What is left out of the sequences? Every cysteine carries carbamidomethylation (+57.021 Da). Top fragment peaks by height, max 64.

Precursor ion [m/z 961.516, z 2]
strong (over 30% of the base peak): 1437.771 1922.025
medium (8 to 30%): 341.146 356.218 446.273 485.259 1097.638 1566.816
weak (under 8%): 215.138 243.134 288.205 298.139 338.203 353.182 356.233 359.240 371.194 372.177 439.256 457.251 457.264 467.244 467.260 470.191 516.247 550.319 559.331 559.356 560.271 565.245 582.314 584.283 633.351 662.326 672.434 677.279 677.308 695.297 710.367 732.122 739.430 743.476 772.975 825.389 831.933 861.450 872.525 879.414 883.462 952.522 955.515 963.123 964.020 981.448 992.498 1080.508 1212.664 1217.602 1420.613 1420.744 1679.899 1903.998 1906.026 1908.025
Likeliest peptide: ELLEPQDPQEALLSALR [confident]
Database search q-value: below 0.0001 | Protein: Uncharacterized protein (CCNA_00478, A0A0H3C6Y3) | Protein positions: 42-58 | Species: Caulobacter vibrioides | Neutral mass: 1921.017 Da
Annotated peaks:
* 288.205 = y2
* 359.240 = y3
* 446.273 = y4
* 559.356 = y5
* 672.434 = y6
* 743.476 = y7
* 872.525 = y8
* 1097.638 = y10
* 1212.664 = y11
* 1437.771 = y13
* 1566.816 = y14
* 1679.899 = y15
* 243.134 = b2
* 356.218 = b3
* 485.259 = b4
* 582.314 = b5
* 710.367 = b6
* 825.389 = b7
* 1420.744 = y13-NH3
* 831.933 = y15-NH3++
* 338.203 = b3-H2O
* 467.244 = b4-H2O
* 215.138 = a2
* 457.264 = a4
* 952.522 = prec-H2O++
* 1922.025 = prec
* 341.146 = int(PQD)
* 470.191 = int(EPQD)
* 695.297 = int(PQDPQE)

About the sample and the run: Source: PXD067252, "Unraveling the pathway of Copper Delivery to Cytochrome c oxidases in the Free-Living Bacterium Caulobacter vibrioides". The sample material stems from Caulobacter vibrioides NA1000. Experimental condition: strain: NA1000; material: whole cells. The digest was prepared with trypsin. Instrument = timsTOF Pro.